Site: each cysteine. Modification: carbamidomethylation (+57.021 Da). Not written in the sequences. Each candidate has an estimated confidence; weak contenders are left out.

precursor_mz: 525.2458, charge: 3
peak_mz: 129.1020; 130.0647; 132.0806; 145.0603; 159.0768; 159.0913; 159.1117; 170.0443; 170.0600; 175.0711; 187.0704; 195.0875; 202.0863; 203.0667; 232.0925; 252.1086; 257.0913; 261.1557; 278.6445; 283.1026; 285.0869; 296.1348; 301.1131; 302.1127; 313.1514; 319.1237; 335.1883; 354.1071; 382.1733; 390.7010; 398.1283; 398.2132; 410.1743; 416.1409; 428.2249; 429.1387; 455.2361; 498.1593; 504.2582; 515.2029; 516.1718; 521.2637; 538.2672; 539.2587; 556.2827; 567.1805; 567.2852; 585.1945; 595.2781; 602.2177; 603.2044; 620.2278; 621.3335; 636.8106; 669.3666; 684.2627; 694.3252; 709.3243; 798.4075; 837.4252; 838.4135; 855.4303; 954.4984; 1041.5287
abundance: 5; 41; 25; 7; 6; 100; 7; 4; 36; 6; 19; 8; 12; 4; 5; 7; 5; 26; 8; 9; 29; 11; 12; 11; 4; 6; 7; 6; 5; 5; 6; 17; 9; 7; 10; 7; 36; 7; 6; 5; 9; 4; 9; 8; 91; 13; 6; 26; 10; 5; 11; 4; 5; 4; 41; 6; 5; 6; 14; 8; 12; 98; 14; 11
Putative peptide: WDSGSSVGEITGHNK 99%
Chemical formula: C66H100N20O25
Precursor mass error: -0.8 ppm
Cleavages seen: 11 of 14
Protein match: WD repeat-containing protein 1 (WDR1, O75083)
Location: 133-147
Species: Homo sapiens
Stretches of unproven order: S3-S5, N14-K15
Matched peaks:
mz,ion
129.10,y1-H2O
145.06,internal SG
159.08,internal TG
159.09,immonium W
175.07,internal SS
187.07,internal GE
195.09,internal GH
203.07,internal DS
232.09,internal SGS
252.11,internal HN
261.16,y2
278.64,y5(2+)
296.13,internal TGH
302.11,b2
319.12,internal SGSS
335.19,y6(2+)
390.70,y7-H2O(2+)
398.21,y3
410.17,internal TGHN
455.24,y4
521.26,y10(2+)
538.27,y5-H2O
539.26,y5-NH3
556.28,y5
602.22,b6-H2O
620.23,b6
636.81,y13(2+)
669.37,y6
694.33,y14(2+)
798.41,y7
837.43,y8-H2O
855.43,y8
954.50,y9
1041.53,y10

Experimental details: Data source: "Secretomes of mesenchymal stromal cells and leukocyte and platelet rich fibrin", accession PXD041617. The sample originates from Homo sapiens. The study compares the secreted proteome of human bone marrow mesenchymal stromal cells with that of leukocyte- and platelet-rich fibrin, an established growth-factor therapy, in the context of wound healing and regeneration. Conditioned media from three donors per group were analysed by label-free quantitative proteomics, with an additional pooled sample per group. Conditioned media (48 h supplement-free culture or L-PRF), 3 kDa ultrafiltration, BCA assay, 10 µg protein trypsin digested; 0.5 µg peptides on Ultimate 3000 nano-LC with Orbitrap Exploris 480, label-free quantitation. Recorded for this sample: material: L-PRF conditioned medium; extract: conditioned medium, 3 kDa ultrafiltration. Digestion protease: trypsin. Fragment ions were generated by HCD.